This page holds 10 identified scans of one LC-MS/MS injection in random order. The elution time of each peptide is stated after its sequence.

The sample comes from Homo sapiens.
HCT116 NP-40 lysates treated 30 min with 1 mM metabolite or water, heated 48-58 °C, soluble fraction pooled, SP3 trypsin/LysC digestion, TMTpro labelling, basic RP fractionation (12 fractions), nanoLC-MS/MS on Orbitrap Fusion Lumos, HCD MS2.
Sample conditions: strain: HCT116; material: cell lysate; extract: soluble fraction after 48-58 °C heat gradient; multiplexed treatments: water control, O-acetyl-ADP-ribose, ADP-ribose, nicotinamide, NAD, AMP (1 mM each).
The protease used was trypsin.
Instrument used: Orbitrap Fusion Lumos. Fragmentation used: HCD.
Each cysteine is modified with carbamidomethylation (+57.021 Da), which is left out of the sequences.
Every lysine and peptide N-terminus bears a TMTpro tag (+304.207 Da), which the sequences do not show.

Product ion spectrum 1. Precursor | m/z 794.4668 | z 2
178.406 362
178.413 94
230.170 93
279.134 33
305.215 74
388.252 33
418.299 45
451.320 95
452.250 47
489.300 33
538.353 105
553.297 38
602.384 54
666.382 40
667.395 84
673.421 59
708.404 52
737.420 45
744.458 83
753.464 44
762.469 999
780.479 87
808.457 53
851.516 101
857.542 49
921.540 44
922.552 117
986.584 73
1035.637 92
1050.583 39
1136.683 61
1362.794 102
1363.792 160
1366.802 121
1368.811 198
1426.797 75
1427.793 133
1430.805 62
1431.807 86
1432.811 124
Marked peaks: 305.215 -> intact tag; 451.320 -> y1; 452.250 -> b1; 489.300 -> b2-64; 538.353 -> y2; 553.297 -> b2; 602.384 -> b3-64; 666.382 -> b3; 667.395 -> y3; 673.421 -> b4-64; 737.420 -> b4; 744.458 -> b5-64; 762.469 -> y4-18; 780.479 -> y4; 808.457 -> b5; 851.516 -> y5; 857.542 -> b6-64; 921.540 -> b6; 922.552 -> y6; 986.584 -> b7-64; 1035.637 -> y7; 1050.583 -> b7; 1136.683 -> y8
Candidate: M[Oxidation]TIAALESK
Confidence: very high
RT: 34.0 min

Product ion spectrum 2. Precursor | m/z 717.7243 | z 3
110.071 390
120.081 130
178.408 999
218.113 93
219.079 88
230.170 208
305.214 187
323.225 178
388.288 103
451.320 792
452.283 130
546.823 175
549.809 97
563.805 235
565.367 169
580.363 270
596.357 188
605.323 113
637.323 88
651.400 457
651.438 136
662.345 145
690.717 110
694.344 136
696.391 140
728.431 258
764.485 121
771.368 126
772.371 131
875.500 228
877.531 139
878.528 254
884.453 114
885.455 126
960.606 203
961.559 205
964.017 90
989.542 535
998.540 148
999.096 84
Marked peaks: 110.071 -> imm. H; 120.081 -> imm. F; 305.214 -> intact tag; 451.320 -> y1; 452.283 -> b1; 563.805 -> b6^2; 565.367 -> b2; 580.363 -> y2; 637.323 -> b7^2; 651.400 -> y3; 694.344 -> b8^2; 696.391 -> p-64^3; 728.431 -> b3; 764.485 -> y4; 875.500 -> b4; 878.528 -> y5; 961.559 -> y6-64; 989.542 -> b5
Candidate: FIYFNHM[Oxidation]NLAEK
Confidence: very high
RT: 56.8 min

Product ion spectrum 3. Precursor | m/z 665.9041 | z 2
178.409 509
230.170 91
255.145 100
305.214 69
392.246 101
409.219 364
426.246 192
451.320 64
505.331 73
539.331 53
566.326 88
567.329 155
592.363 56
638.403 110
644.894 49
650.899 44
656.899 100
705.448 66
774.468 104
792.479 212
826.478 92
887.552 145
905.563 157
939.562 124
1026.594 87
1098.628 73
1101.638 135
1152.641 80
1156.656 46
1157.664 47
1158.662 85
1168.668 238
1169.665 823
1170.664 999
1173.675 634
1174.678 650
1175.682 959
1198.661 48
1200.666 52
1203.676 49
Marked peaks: 255.145 -> y2-17; 305.214 -> intact tag; 392.246 -> b1; 409.219 -> y4-17; 426.246 -> y4; 505.331 -> b2; 539.331 -> y5; 592.363 -> b3; 656.899 -> p-18^2; 705.448 -> b4; 774.468 -> b5-18; 792.479 -> b5; 826.478 -> y8; 887.552 -> b6-18; 905.563 -> b6; 939.562 -> y9
Candidate: SLSLSLPGPR
Confidence: very high
RT: 53.6 min

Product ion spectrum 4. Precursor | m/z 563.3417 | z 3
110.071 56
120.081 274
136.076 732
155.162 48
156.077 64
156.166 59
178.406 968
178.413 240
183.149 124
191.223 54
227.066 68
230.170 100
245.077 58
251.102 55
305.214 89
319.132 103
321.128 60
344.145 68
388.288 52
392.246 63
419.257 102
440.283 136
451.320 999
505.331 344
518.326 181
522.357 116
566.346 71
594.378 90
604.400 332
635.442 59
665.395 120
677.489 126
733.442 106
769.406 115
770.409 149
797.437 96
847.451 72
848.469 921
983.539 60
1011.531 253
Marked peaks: 136.076 -> imm. Y; 227.066 -> internal ED-18; 245.077 -> internal ED; 305.214 -> intact tag; 344.145 -> internal VED; 392.246 -> b1; 451.320 -> y1; 505.331 -> b2; 604.400 -> b3; 677.489 -> y3; 733.442 -> b4; 848.469 -> b5; 983.539 -> a6; 1011.531 -> b6
Candidate: SIVEDYLLK
Confidence: very high
RT: 76.8 min

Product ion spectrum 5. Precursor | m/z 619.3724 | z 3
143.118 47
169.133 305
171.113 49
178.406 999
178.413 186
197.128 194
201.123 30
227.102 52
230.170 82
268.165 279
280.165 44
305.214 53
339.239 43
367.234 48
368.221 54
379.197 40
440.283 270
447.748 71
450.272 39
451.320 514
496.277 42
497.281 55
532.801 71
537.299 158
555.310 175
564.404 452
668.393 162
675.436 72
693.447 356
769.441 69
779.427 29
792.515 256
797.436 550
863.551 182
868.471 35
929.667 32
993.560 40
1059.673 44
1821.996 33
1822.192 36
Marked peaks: 143.118 -> internal VA-28; 169.133 -> internal PV-28; 171.113 -> internal VA; 197.128 -> internal PV; 201.123 -> internal SL; 227.102 -> internal EP; 268.165 -> internal PVA; 305.214 -> intact tag; 367.234 -> internal PVAV; 440.283 -> a1; 451.320 -> y1; 496.277 -> internal PVAVE; 537.299 -> b2-18; 555.310 -> b2; 564.404 -> y2; 668.393 -> b3; 675.436 -> y3-18; 693.447 -> y3; 769.441 -> a4; 779.427 -> b4-18; 792.515 -> y4; 797.436 -> b4; 863.551 -> y5; 993.560 -> b6; 1059.673 -> y7
Candidate: YSLEPVAVELK
Confidence: very high
RT: 56.9 min

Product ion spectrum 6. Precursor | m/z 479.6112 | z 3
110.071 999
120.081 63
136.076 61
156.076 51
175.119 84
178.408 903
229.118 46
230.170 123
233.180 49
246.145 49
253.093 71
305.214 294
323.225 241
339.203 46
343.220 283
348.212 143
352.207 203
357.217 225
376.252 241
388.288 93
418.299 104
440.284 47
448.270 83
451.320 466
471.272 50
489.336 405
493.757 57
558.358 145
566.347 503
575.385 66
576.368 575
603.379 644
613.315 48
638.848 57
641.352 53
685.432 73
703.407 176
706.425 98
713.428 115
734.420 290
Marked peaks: 110.071 -> imm. H; 253.093 -> internal HD; 305.214 -> intact tag; 352.207 -> y3^2; 376.252 -> b1; 451.320 -> y1; 489.336 -> b2; 493.757 -> b6^2; 566.347 -> y2; 575.385 -> a3; 603.379 -> b3; 703.407 -> y3; 706.425 -> a4; 734.420 -> b4
Candidate: ALNMHDK
Confidence: very high
RT: 14.2 min

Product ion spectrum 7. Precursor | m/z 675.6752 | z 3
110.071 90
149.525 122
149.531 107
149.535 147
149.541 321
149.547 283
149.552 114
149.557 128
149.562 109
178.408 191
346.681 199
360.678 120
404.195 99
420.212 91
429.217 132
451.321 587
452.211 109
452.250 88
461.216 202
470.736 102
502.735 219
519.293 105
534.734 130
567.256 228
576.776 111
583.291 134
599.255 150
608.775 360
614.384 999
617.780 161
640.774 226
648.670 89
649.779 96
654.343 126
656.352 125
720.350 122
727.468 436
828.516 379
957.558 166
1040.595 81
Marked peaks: 110.071 -> imm. H; 360.678 -> b3^2; 404.195 -> b4^2; 451.321 -> y1; 452.211 -> b5-18^2; 452.250 -> b1; 461.216 -> b5^2; 519.293 -> b2-64; 534.734 -> b6^2; 583.291 -> b2; 599.255 -> b7^2; 614.384 -> y2; 640.774 -> b8-18^2; 649.779 -> b8^2; 654.343 -> p-64^3; 656.352 -> b3-64; 720.350 -> b3; 727.468 -> y3; 828.516 -> y4; 957.558 -> y5; 1040.595 -> y6-64
Candidate: M[Oxidation]MHSNM[Oxidation]ETLYK
Confidence: very high
RT: 14.3 min

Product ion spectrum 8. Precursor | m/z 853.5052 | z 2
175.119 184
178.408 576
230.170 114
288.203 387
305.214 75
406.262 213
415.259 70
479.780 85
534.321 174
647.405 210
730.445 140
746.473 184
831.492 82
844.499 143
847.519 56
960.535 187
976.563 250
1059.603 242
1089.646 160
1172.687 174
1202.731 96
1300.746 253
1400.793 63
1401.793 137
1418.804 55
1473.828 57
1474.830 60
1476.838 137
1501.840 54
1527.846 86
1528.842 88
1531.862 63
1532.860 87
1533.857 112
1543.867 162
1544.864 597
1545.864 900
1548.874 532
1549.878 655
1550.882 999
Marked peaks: 175.119 -> y1; 288.203 -> y2; 305.214 -> intact tag; 406.262 -> b1; 534.321 -> b2; 647.405 -> b3; 730.445 -> y6; 746.473 -> b4; 844.499 -> p-18^2; 847.519 -> b5; 960.535 -> y8; 976.563 -> b6; 1059.603 -> y9; 1089.646 -> b7; 1172.687 -> y10; 1202.731 -> b8; 1300.746 -> y11; 1400.793 -> b10-18; 1418.804 -> b10
Candidate: TQIVTEIISEIR
Confidence: very high
RT: 84.5 min

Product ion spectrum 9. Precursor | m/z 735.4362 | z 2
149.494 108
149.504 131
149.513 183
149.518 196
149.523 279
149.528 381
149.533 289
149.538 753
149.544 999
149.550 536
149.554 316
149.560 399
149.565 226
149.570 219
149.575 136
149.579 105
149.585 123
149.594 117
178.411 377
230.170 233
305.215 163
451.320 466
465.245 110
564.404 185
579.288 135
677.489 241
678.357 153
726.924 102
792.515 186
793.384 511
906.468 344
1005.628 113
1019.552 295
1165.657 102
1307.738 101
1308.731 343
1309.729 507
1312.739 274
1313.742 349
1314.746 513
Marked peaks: 305.215 -> intact tag; 451.320 -> y1; 465.245 -> b1; 564.404 -> y2; 579.288 -> b2; 677.489 -> y3; 678.357 -> b3; 726.924 -> p-17^2; 792.515 -> y4; 793.384 -> b4; 906.468 -> b5; 1005.628 -> y6; 1019.552 -> b6
Candidate: CNVDLLK
Confidence: very high
RT: 37.5 min

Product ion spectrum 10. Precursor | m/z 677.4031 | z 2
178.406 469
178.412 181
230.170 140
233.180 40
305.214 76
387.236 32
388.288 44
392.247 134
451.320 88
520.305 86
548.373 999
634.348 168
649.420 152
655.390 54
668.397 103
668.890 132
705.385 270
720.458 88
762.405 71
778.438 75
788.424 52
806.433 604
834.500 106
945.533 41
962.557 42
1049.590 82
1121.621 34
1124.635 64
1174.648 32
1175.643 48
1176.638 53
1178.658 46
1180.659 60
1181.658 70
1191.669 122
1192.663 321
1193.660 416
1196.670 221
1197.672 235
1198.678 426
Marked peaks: 305.214 -> intact tag; 392.247 -> b1; 451.320 -> y1; 520.305 -> b2; 548.373 -> y2; 634.348 -> b3; 649.420 -> y3; 668.397 -> p-18^2; 668.890 -> p-17^2; 705.385 -> b4; 720.458 -> y4; 778.438 -> a5; 788.424 -> b5-18; 806.433 -> b5; 834.500 -> y5; 945.533 -> y6-17; 962.557 -> y6
Candidate: SQNATPK
Confidence: very high
RT: 10.2 min